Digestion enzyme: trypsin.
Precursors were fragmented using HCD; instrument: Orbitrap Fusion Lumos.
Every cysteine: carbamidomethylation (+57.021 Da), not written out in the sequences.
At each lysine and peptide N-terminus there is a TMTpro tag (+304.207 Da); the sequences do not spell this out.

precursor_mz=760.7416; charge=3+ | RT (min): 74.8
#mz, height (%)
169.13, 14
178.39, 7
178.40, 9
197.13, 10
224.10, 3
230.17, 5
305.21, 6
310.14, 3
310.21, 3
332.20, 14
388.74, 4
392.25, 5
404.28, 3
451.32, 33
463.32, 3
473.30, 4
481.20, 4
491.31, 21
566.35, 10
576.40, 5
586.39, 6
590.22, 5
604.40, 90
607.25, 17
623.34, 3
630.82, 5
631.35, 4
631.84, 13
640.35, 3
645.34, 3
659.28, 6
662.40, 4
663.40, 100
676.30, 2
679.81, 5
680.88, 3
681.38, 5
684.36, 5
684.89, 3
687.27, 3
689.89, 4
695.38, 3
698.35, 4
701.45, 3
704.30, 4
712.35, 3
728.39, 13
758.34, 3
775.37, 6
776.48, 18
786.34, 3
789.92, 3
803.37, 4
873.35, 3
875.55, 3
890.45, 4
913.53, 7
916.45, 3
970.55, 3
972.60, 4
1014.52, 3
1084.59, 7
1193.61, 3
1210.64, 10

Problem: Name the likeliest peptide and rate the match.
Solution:
- SVLPPDGNGS(+79.97)PVLPDK - very strong

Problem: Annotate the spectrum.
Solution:
451.32	y1
566.35	y2
663.40	y3
332.20	y3²⁺
776.48	y4
388.74	y4²⁺
875.55	y5
972.60	y6
392.25	b1
491.31	b2
604.40	b3
701.45	b4
913.53	b6
970.55	b7
1084.59	b8
789.92	y13-H3PO4²⁺
473.30	b2-H2O
586.39	b3-H2O
1210.64	b10-H3PO4
463.32	a2
576.40	a3
169.13	PV-CO internal
197.13	PV internal
310.14	PPD internal
310.21	VLP internal
481.20	PPDGN internal
305.21	tag ion

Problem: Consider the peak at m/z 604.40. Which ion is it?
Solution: Identity of m/z 604.40: b3 - the first 3 residues (SVL), charge 1+.

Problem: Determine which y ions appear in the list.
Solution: y1, y2, y3, y4, y5 and y6.

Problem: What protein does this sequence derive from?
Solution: ADP-ribosylation factor-like protein 6-interacting protein 6 (ARL6IP6, Q8N6S5), residues 71 to 86.